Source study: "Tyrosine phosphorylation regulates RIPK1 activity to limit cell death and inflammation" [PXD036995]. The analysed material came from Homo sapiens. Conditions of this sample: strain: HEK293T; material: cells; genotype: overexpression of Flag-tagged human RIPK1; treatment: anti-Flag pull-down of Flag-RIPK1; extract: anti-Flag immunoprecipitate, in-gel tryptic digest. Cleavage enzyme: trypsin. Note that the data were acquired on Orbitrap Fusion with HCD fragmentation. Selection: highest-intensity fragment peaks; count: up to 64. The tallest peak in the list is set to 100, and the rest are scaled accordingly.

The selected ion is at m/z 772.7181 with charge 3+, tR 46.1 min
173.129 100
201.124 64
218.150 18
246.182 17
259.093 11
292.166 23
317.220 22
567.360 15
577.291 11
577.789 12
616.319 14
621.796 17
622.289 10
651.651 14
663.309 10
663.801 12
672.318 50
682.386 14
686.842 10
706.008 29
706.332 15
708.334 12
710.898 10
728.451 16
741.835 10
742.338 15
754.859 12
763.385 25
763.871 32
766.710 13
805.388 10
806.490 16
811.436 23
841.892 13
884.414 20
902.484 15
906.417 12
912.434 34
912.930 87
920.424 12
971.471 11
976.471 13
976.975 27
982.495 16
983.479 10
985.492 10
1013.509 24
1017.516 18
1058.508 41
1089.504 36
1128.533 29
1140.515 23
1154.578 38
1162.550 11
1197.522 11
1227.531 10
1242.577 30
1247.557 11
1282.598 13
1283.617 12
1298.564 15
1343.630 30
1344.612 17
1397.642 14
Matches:
1. TVYKGPNC[Carbamidomethyl]IEHN[Deamidated]EALLEEAK [very strong, 99%]
PTMs: carbamidomethylation on C8 and deamidation on N12 | Precursor error: +9.5 ppm | Share of listed intensity explained: 47% | Bonds covered: 10 of 19 | Organism: Homo sapiens | Residues whose order the peaks leave open: T1-V2, P6-C8, E13-E18, A19-K20
Annotation: 173.129 a2 | 201.124 b2 | 218.150 y2 | 259.093 internal EE | 292.166 internal YK | 577.789 y10^2+ | 651.651 y17^3+ | 706.008 y18^3+ | 766.710 precursor-H2O^3+ | 884.414 y15^2+ | 902.484 y8 | 912.434 b16-NH3^2+ | 912.930 y16^2+ | 920.424 b8 | 976.471 b17-H2O^2+ | 976.975 y17^2+ | 1017.516 y9 | 1058.508 y18^2+ | 1154.578 y10 | 1162.550 b10 | 1282.598 b11-NH3 | 1283.617 y11